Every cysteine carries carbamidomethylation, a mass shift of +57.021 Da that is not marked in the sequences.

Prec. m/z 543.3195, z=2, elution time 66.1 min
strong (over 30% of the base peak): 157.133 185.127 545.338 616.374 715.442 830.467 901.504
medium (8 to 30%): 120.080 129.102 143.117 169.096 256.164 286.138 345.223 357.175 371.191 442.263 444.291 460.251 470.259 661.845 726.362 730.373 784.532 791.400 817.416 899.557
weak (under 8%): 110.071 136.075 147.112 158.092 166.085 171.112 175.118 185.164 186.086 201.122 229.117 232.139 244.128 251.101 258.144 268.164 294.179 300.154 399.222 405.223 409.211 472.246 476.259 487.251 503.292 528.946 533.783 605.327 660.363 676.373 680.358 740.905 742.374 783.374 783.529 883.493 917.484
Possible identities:
1) ALADVATVLGR (0.99)
Modifications: none | Elemental formula: C47H84N14O15 | Precursor error: +0.4 ppm | Explained intensity: 66% | Cleavages seen: 9 of 10 | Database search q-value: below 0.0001 | Organism: Homo sapiens | Residues the ladder does not order: A1-L2
Annotated peaks:
143.117 → int VA-CO
157.133 → a2
158.092 → y1-NH3
171.112 → int VA
175.118 → y1
185.127 → b2
201.122 → int TV
232.139 → y2
256.164 → b3
286.138 → int ADV
300.154 → int LAD
345.223 → y3
357.175 → int ADVA
371.191 → b4
399.222 → int LADV
442.263 → a5
444.291 → y4
470.259 → b5
545.338 → y5
616.374 → y6
715.442 → y7
830.467 → y8
883.493 → y9-H2O
901.504 → y9

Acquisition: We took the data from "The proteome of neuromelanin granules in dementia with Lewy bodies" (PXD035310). In terms of species, the sample is from Homo sapiens. Protein digestion was performed with trypsin. Mass spectrometer: Orbitrap Fusion Lumos. Fragmentation method: HCD.